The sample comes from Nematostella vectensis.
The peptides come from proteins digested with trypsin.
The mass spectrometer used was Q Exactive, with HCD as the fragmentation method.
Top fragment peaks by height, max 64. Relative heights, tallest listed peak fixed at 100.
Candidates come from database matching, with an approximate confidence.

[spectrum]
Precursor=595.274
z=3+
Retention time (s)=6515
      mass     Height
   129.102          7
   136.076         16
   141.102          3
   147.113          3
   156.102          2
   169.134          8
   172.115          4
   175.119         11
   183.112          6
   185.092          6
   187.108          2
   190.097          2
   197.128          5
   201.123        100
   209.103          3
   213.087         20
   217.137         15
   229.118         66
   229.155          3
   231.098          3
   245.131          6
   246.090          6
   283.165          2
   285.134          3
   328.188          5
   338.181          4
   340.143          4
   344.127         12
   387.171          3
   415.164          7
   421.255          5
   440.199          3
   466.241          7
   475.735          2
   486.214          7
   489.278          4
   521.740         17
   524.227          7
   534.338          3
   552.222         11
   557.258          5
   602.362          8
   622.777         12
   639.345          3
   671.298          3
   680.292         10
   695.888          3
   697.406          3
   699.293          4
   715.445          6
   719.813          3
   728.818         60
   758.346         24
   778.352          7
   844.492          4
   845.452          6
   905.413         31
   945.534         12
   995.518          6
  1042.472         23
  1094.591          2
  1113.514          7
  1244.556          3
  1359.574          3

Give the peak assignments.
175.119 -> y1+, 338.181 -> y2+, 466.241 -> y3+, 758.346 -> y5+, 905.413 -> y6+, 1042.472 -> y7+, 521.740 -> y7++, 1113.514 -> y8+, 557.258 -> y8++, 1244.556 -> y9+, 622.777 -> y9++, 1359.574 -> y10+, 680.292 -> y10++, 728.818 -> y11++, 486.214 -> y11+++, 778.352 -> y12++, 229.118 -> b2+, 328.188 -> b3+, 671.298 -> b6+, 440.199 -> b8++, 719.813 -> y11-H2O++, 201.123 -> a2+, 169.134 -> internal-VP-CO, 185.092 -> internal-PD-CO, 197.128 -> internal-VP, 209.103 -> internal-AH, 213.087 -> internal-PD, 285.134 -> internal-HF, 340.143 -> internal-MAH, 344.127 -> internal-PDM, 415.164 -> internal-PDMA, 552.222 -> internal-PDMAH, 699.293 -> internal-PDMAHF, 136.076 -> Y immonium

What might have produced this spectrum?
DLVPDMAHFYEQYR
ID confidence: 99%
Also possible: none in contention